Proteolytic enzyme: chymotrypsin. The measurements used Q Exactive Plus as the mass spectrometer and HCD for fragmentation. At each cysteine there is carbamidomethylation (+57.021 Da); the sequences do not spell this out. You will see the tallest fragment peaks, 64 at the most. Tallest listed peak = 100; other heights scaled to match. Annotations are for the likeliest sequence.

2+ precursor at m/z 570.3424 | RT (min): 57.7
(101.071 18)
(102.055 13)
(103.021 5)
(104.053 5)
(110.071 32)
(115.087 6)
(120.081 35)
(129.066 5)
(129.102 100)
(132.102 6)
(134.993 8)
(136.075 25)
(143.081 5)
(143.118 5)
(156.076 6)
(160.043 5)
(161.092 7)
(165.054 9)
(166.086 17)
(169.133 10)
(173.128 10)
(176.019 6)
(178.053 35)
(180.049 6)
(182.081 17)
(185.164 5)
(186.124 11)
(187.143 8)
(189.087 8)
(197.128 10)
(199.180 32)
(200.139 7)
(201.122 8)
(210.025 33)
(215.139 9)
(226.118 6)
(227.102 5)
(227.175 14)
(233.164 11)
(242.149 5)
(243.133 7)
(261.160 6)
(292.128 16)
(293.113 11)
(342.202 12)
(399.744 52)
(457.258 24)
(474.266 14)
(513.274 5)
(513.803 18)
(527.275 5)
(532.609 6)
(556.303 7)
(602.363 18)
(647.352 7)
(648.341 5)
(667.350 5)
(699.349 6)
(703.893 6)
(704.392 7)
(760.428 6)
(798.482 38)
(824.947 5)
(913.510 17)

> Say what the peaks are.
m/z 132.102: y1
m/z 474.266: y4
m/z 602.363: y5
m/z 798.482: y7
m/z 399.744: y7^2
m/z 913.510: y8
m/z 457.258: y8^2
m/z 513.803: y9^2
m/z 227.175: b2
m/z 342.202: b3
m/z 199.180: a2
m/z 102.055: imm. E

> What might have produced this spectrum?
LLDPVKGERL
Match probability: 99%

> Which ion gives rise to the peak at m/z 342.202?
m/z 342.202, ion b3, the first 3 residues (LLD), charge 1+.

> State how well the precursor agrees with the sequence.
Calculated m/z: 570.3428; error: -0.7 ppm.

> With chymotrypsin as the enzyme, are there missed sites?
2, located after L1 and L2.

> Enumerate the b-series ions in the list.
b2 and b3.